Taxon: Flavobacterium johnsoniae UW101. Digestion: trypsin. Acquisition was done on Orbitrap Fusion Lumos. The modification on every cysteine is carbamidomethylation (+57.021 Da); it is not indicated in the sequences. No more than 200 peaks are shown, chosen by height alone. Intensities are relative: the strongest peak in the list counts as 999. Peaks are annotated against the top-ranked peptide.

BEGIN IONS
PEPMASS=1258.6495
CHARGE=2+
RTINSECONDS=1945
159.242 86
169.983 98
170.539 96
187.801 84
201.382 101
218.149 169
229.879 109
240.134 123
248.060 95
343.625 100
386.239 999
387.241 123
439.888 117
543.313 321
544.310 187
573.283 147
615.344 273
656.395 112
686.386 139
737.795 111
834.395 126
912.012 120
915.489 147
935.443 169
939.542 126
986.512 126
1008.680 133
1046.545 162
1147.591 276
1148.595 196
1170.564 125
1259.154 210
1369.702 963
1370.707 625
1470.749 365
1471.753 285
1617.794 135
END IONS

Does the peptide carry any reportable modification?
No, none to report.

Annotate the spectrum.
218.149 [y2], 240.134 [APA internal], 386.239 [y4], 387.241 [y4 isotope], 543.313 [b5], 544.310 [y6], 615.344 [y7], 656.395 [b6], 686.386 [y8], 915.489 [y10], 986.512 [y11], 1046.545 [b9], 1147.591 [b10], 1148.595 [b10 isotope], 1369.702 [y15], 1370.707 [y15 isotope], 1470.749 [y16], 1471.753 [y16 isotope], 1617.794 [y17]

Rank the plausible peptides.
* IVKSDIENFTPSAQAQTAASAPAAK (confidence 99%)

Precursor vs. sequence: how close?
We calculate m/z 1258.6532, so the error is -2.9 ppm.

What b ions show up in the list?
b5, b6, b9 and b10.

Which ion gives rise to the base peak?
The ion y4 gives the peak at m/z 386.239; it corresponds to the last 4 residues (PAAK), charge 1+.

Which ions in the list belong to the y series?
y2, y4, y6, y7, y8, y10, y11, y15, y16 and y17.